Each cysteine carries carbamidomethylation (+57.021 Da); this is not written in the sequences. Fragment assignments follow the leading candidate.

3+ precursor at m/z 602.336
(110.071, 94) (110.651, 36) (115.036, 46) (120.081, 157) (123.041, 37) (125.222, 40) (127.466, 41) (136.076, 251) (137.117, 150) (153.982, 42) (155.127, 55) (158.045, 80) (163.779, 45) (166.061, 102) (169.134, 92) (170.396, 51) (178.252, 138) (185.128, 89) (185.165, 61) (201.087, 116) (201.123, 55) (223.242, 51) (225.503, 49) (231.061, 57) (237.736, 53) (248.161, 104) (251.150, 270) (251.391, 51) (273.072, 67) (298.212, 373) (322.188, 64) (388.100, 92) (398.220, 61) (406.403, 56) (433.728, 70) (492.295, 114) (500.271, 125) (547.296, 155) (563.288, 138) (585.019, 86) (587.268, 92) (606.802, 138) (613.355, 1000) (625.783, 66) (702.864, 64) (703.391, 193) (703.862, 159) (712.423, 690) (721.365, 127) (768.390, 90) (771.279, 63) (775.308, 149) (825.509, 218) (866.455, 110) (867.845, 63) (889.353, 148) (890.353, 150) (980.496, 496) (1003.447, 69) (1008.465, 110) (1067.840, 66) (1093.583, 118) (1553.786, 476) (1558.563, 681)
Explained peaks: y1 +R(+10.01) at 185.128, y2 +L at 298.212, y4 +SD at 500.271, y5 +I at 613.355, y6 +V at 712.423, y7 +L at 825.509, b2 +IH at 251.150, b3 +A at 322.188, b5 +LG at 492.295, b7 +PN at 703.391, b8 +Y at 866.455, b8++ at 433.728, b9 +N at 980.496, b10 +L at 1093.583, b10++ at 547.296, internal IS at 201.123, Imm-H at 110.071, Imm-Y at 136.076
Sequence: IHALGPNYNLVISDLR(+10.01)
Assignment confidence: confident, 99%
Modifications: a heavy SILAC label on R16
Elemental formula: C75[13C]6H131N19[15N]4O23
Theoretical neutral mass: 1803.9871 Da
Intensity explained: 48%
Backbone bonds with an ion: 11 of 15
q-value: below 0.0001
Protein match: SLAM family member 5 (CD84, Q9UIB8)
Protein's organism: Homo sapiens
Observed mass: 1803.986 Da
Order taken from the database: I1-H2, L4-G5, P6-N7, S13-D14

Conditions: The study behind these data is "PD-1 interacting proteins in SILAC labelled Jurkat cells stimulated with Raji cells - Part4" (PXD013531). This one is from Homo sapiens. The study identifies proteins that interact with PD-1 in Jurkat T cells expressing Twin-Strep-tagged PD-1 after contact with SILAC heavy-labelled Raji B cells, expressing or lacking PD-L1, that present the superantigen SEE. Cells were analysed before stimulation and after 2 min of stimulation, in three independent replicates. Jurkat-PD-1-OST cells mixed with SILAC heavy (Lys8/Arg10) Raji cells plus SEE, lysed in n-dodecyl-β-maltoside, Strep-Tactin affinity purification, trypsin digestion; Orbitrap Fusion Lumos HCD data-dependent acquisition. Recorded for this sample: strain: Jurkat T cells with heavy-labelled Raji B cells; material: PD-1-OST affinity-purified complexes from cell lysate; extract: Strep-Tactin affinity purification. The enzyme used for digestion was trypsin. The peptides were measured on Orbitrap Fusion Lumos. The peak lists were processed by MaxQuant, which moves fragments of known charge to their 1+ m/z.